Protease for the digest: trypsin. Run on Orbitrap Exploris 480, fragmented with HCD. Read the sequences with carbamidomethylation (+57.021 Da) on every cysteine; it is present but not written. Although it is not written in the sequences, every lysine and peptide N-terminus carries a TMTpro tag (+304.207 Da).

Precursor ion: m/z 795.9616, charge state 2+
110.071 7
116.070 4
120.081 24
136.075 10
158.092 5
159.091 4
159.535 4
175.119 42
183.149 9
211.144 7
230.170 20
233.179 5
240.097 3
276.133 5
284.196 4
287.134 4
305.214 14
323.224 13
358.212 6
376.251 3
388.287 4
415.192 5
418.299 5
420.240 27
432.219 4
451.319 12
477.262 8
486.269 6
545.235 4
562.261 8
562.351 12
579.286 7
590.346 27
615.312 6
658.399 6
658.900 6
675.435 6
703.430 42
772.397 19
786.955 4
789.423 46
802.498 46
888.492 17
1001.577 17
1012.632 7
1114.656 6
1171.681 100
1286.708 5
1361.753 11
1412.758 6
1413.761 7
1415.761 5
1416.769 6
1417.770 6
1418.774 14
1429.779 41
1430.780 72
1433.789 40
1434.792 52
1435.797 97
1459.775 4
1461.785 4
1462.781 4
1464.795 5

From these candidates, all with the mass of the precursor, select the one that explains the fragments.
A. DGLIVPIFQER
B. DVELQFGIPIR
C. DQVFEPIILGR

A, DGLIVPIFQER.

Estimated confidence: 0.99
Ion assignments:
mz,ion
1171.681,y(10)
789.423,y(6)
802.498,b(5)
175.119,y(1)
703.430,b(4)
590.346,b(3)
420.240,b(1)
120.081,imm. F
772.397,y(6)-NH3
888.492,y(7)
1001.577,y(8)
305.214,cleaved tag
562.351,a(3)
183.149,int(PI-CO)
477.262,b(2)
562.261,y(4)-NH3
579.286,y(4)
1012.632,b(7)
211.144,int(PI)
615.312,int(PIFQE)
486.269,int(PIFQ)
358.212,int(PIF)
1114.656,y(9)
675.435,a(4)
158.092,y(1)-NH3
415.192,y(3)-NH3
276.133,int(FQ)
786.955,precursor-H2O(2+)
284.196,int(GLI)
287.134,y(2)-NH3
432.219,y(3)